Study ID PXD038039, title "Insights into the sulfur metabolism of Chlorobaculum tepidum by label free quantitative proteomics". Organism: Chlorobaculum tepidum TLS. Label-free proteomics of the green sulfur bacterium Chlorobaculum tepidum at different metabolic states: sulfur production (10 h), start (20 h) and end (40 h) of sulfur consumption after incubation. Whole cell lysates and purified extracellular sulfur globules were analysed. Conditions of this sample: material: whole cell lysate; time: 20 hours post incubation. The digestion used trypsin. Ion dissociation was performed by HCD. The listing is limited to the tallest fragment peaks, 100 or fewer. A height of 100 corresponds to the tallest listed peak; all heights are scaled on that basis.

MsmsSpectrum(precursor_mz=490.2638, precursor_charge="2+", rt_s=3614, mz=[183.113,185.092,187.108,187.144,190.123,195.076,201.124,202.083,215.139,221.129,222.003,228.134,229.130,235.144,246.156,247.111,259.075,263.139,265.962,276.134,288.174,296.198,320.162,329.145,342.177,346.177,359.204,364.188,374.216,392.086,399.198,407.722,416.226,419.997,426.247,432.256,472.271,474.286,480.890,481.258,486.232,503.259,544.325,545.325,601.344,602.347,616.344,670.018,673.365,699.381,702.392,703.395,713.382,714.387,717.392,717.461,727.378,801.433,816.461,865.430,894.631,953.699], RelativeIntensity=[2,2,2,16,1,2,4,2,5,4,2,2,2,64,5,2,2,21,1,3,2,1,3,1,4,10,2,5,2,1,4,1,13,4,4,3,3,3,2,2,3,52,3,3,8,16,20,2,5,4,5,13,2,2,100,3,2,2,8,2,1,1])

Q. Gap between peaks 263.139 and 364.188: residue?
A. The separation is 101.049, consistent with threonine (T) at residue mass 101.048.

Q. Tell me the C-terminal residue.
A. Residue: arginine (R).

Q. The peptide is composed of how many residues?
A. Number of residues: 9.

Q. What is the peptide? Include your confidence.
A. YVTISGPSR (99%)

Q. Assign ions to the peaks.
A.
mz,ion
183.113,internal-VT-H2O
185.092,internal-PS
187.144,internal-TI-CO
201.124,internal-VT
215.139,internal-TI
235.144,a2
263.139,b2
329.145,internal-SGPS
342.177,y3-NH3
346.177,b3-H2O
359.204,y3
364.188,b3
399.198,y4-NH3
416.226,y4
481.258,parent-H2O^2+
486.232,y5-NH3
503.259,y5
616.344,y6
699.381,y7-H2O
717.392,y7
816.461,y8
Another precursor seems to contribute: GAFTGAVQAR (2+, m/z 489.26): y2 246.156, b3 276.134, y3 374.216, y5 544.325, y6 601.344, y7 702.392